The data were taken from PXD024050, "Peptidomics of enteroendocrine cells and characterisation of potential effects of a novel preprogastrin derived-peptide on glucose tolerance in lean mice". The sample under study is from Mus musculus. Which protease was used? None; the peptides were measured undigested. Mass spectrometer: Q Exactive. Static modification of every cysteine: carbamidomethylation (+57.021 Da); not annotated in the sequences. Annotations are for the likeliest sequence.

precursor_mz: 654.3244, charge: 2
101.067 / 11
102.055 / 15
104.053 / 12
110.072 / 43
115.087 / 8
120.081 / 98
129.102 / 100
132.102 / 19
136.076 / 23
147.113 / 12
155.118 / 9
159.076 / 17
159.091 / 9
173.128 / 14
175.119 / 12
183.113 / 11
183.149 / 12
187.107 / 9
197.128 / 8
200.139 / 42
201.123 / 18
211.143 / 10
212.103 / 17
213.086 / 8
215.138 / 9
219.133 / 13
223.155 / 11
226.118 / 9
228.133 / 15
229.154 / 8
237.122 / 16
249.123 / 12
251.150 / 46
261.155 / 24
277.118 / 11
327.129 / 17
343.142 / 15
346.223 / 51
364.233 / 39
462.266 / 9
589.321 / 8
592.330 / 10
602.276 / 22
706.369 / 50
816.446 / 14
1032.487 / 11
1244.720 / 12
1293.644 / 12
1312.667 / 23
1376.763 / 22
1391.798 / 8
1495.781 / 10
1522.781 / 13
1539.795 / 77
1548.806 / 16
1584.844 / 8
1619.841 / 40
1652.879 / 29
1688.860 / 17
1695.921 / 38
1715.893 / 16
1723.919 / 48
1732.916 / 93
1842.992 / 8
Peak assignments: {"132.102": "y1 +L", "219.133": "y2 +S", "602.276": "y6", "251.150": "b2 +HL", "364.233": "b3 +L", "592.330": "b5 +PM", "706.369": "b6 +N", "1032.487": "b9 +PND", "201.123": "y2-H2O", "346.223": "b3-H2O", "223.155": "a2", "327.129": "internal-PND", "343.142": "internal-PMN", "104.053": "Imm-M", "110.072": "Imm-H"}
Peptide: HLLPMNPNDGSL
Conf.: 0.99
Lower-ranked matches: none
Bond coverage: 7 of 11
Stretches of unproven order: H1-L2, P4-M5, P7-D9